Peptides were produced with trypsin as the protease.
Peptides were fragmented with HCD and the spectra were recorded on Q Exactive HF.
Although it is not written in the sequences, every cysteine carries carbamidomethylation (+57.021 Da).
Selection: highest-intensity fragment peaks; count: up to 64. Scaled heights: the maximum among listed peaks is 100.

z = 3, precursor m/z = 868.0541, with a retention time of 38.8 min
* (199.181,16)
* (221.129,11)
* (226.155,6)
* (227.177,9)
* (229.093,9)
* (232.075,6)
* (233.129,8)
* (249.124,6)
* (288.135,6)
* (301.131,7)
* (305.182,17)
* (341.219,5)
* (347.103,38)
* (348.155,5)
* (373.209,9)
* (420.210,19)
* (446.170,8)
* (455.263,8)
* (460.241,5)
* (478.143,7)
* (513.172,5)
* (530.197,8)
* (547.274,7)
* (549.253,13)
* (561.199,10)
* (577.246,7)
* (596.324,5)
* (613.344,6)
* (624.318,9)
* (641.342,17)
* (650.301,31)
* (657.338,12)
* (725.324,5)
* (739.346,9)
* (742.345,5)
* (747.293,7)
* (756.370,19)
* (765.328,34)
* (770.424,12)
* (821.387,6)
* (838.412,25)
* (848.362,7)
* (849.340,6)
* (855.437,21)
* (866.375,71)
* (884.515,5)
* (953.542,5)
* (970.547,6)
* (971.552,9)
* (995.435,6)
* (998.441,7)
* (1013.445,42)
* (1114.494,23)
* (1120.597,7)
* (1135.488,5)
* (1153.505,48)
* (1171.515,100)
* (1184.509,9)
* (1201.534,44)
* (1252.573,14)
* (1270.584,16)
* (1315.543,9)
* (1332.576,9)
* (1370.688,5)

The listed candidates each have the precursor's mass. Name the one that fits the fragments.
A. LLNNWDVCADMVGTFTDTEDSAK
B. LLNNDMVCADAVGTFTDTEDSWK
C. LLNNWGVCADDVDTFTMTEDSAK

A: LLNNWDVCADMVGTFTDTEDSAK.

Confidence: 99%
Fragment annotation:
| m/z | ion |
|---|---|
| 305.18 | y3 +SAK |
| 420.21 | y4 +D |
| 549.25 | y5 +E |
| 650.30 | y6 +T |
| 765.33 | y7 +D |
| 866.38 | y8 +T |
| 1013.45 | y9 +F |
| 1114.49 | y10 +T |
| 1171.52 | y11 +G |
| 1270.58 | y12 +V |
| 227.18 | b2 +LL |
| 341.22 | b3 +N |
| 455.26 | b4 +N |
| 641.34 | b5 +W |
| 756.37 | b6 +D |
| 855.44 | b7 +V |
| 1201.53 | b10 +CAD |
| 1332.58 | b11 +M |
| 848.36 | y8-H2O |
| 995.44 | y9-H2O |
| 1153.51 | y11-H2O |
| 1252.57 | y12-H2O |
| 624.32 | b5-NH3 |
| 739.35 | b6-NH3 |
| 838.41 | b7-NH3 |
| 998.44 | b8-NH3 |
| 1184.51 | b10-NH3 |
| 1315.54 | b11-NH3 |
| 199.18 | a2 |
| 613.34 | a5 |
| 221.13 | internal TF-CO |
| 229.09 | internal NN |
| 232.08 | internal CA |
| 249.12 | internal TF |
| 301.13 | internal NW |
| 347.10 | internal CAD |
| 446.17 | internal DVCA |
| 478.14 | internal CADM |
| 530.20 | internal NNWD |